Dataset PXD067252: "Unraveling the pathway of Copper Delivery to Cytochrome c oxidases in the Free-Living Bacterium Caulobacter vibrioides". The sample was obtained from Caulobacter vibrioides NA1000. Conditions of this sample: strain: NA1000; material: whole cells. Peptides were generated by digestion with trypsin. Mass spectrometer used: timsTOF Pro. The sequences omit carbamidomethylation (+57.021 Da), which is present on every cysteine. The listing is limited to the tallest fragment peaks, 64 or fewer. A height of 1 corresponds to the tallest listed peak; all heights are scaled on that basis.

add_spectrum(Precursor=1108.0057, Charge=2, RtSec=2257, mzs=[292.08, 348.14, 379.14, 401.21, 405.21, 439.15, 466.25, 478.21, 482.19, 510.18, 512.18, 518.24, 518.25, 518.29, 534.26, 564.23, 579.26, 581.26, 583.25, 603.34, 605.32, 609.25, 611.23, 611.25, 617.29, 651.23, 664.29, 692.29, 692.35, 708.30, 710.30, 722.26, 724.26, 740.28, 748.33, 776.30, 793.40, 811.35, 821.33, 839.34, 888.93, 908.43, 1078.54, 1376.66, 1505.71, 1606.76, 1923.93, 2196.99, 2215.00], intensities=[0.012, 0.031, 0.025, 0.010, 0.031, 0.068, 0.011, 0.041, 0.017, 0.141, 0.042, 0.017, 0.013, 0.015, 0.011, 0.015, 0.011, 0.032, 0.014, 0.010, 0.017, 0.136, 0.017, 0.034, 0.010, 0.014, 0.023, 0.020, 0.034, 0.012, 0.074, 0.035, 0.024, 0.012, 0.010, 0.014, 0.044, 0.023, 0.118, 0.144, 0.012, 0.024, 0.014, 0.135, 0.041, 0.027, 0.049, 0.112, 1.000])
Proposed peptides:
1. MCFAVTEPNSGLDTSSLETR (99%)
Modified residues: only the fixed ones | Molecular formula: C91H147N25O35S2 | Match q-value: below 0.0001 | Observed mass: 2213.997 Da
Labelled peaks:
  405.21 y3
  518.29 y4
  605.32 y5
  692.35 y6
  793.40 y7
  908.43 y8
  1078.54 y10
  1376.66 y13
  1505.71 y14
  1606.76 y15
  888.93 y17²⁺
  1923.93 y18
  292.08 b2
  439.15 b3
  510.18 b4
  609.25 b5
  710.30 b6
  839.34 b7
  692.29 b6-H2O
  821.33 b7-H2O
  482.19 a4
  581.26 a5
  811.35 a7
  2215.00 p
  379.14 int. CFA
  478.21 int. CFAV